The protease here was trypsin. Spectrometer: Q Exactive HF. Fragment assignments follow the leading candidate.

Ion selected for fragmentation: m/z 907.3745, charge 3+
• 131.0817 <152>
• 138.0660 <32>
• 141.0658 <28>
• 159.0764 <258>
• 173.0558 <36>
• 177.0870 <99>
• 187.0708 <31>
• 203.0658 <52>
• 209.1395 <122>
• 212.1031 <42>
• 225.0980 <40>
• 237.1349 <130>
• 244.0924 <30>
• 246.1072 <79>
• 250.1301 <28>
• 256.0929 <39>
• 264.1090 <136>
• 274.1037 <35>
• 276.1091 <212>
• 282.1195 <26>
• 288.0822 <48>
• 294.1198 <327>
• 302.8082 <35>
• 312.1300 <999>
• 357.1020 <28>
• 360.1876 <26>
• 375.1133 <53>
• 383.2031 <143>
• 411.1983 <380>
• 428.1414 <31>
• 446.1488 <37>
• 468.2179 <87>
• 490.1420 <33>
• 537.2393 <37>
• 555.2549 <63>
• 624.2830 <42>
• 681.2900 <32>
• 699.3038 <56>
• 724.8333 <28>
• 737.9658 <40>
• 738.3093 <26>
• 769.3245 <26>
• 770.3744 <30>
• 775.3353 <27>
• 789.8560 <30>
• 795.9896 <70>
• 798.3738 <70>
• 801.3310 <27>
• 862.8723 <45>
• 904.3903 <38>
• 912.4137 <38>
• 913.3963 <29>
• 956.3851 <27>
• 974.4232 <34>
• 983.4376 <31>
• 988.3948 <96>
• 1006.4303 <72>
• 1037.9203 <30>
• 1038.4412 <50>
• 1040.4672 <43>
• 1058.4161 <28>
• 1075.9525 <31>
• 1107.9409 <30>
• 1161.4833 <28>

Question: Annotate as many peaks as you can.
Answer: 177.0870 y(2) +AS | 312.1300 b(3) +SSH | 411.1983 b(4) +V | 468.2179 b(5) +G | 555.2549 b(6) +S | 699.3038 b(8) +SG | 798.3738 b(9) +V | 912.4137 b(10) +N | 1040.4672 b(12) +AG | 724.8333 b(15)²⁺ +HRD | 862.8723 b(17)²⁺ +EM(ox) | 913.3963 b(18)²⁺ +T | 1006.4303 b(20)²⁺ +AD | 159.0764 y(2)-H2O | 246.1072 y(3)-H2O | 294.1198 b(3)-H2O | 537.2393 b(6)-H2O | 681.2900 b(8)-H2O | 904.3903 b(18)-H2O²⁺ | 383.2031 a(4) | 770.3744 a(9) | 173.0558 int DG | 187.0708 int AD | 203.0658 int DS | 209.1395 int HV-CO | 225.0980 int SH | 237.1349 int HV | 244.0924 int GDA | 256.0929 int ADS-H2O | 274.1037 int ADS | 288.0822 int DGD | 375.1133 int DSDG

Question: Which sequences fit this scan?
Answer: SSHVGSSGVNAGHRDEM(ox)TADSDGDASAS
Confidence: secure, 99%